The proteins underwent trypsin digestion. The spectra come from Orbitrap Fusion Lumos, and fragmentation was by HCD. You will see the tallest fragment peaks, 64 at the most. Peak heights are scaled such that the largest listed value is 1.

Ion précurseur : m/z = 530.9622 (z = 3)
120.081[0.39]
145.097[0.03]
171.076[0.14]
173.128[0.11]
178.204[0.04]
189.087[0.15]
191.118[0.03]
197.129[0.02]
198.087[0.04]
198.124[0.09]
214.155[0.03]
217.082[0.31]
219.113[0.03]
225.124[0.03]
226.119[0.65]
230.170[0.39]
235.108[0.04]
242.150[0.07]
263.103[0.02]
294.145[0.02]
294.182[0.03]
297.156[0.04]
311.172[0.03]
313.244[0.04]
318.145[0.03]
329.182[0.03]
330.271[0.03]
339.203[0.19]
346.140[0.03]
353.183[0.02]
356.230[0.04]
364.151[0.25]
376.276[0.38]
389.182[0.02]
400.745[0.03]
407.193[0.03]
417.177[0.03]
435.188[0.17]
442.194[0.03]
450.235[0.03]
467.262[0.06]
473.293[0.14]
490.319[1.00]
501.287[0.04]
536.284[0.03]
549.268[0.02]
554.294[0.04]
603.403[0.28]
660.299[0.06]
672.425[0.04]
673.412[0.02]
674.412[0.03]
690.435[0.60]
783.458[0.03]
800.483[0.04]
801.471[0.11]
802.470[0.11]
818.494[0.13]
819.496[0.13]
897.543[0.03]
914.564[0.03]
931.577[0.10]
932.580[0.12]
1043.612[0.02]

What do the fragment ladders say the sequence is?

With a charge of 3+, the precursor at m/z 530.9622 amounts to 1589.865 Da as a neutral molecule.

y ladder from the C-terminus, baseline water + proton = 19.018:
y1 376.276: +357.258 = K(+229.16)
y2 490.319: +114.043 = N
y3 603.403: +113.084 = L/I
y4 690.435: +87.032 = S
y5 818.494: +128.059 = Q
y6 931.577: +113.083 = L/I
From the final y ion to the whole peptide (MH+): 659.30 = residues not identified by this step

Starting from a proton (1.007), the b series reads from the N-terminus:
b2 217.082: +216.075 = a gap that could be D + T, or E + S
b3 364.151: +147.069 = F
b4 435.188: +71.037 = A
b6 660.299: +225.111 = a gap that could be P + Q

So far the sequence reads <gap 216.075>FA<gap 225.111>LQSLNK[TMT6plex], with masses in place of the unread parts. Read L as L or I.

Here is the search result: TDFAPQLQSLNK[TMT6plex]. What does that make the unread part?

216.075: TD, 216.075 by calculation
225.111: PQ, 225.111 by calculation
Total: 1589.862 Da calculated, 1589.865 Da from the precursor.

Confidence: almost certain
Annotated peaks: 120.08 (immonium F); 189.09 (a2); 191.12 (int FA-CO); 198.12 (int PQ-CO); 214.16 (int QL-CO); 217.08 (b2); 219.11 (int FA); 226.12 (int PQ); 230.17 (intact tag); 235.11 (int DF-CO); 242.15 (int QL); 263.10 (int DF); 297.16 (int APQ); 311.17 (int LQS-H2O); 329.18 (int LQS); 339.20 (int PQL); 346.14 (b3-H2O); 364.15 (b3); 376.28 (y1); 400.75 (y5-H2O++); 407.19 (a4); 417.18 (b4-H2O); 435.19 (b4); 467.26 (int PQLQ); 473.29 (y2-NH3); 490.32 (y2); 554.29 (int PQLQS); 603.40 (y3); 660.30 (b6); 672.43 (y4-H2O); 673.41 (y4-NH3); 690.44 (y4); 800.48 (y5-H2O); 801.47 (y5-NH3); 802.47 (y5-NH3 iso1); 818.49 (y5); 819.50 (y5 iso1); 931.58 (y6)